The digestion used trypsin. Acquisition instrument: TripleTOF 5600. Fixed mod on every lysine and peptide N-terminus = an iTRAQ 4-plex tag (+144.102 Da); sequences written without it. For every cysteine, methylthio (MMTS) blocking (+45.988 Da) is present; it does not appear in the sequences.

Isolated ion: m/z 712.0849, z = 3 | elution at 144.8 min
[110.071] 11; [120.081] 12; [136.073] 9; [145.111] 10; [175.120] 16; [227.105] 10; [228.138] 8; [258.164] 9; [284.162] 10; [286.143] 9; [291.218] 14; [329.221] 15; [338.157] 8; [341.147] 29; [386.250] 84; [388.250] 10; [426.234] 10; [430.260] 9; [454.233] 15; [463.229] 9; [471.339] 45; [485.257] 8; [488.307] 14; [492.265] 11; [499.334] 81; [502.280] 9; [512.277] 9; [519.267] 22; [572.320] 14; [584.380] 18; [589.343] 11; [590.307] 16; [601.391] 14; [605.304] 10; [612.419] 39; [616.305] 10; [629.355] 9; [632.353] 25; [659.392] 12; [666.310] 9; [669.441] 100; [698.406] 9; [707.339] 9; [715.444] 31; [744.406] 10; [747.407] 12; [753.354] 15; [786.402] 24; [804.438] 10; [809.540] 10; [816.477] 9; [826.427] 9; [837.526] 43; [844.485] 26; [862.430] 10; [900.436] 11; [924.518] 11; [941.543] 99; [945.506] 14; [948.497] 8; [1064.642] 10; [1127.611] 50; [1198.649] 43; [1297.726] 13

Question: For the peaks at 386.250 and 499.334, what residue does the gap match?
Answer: A difference of 113.084 is observed; it matches leucine or isoleucine (L/I), residue mass 113.084.

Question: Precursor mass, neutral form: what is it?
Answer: M = (m/z − 1.00728) × 3 = 2133.233 Da.

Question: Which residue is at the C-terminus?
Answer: Arginine (R).

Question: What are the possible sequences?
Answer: ALGILGPAVAGEPENLTVLR
Confidence in the match: 99%

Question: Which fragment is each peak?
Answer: cleaved tag (145.111) | y1 (175.120) | internal PEN (341.147) | b3 (386.250) | a4 (471.339) | b4 (499.334) | y5-NH3 (584.380) | b5 (612.419) | b6 (669.441) | y6-NH3 (698.406) | y6 (715.444) | a8 (809.540) | b8 (837.526) | y7 (844.485) | y8-NH3 (924.518) | y8 (941.543) | b11 (1064.642) | y10 (1127.611) | y11 (1198.649) | y12 (1297.726)

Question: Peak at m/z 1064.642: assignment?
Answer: The peak at m/z 1064.642 is the ion b11, which here means the first 11 residues (ALGILGPAVAG), charge 1+.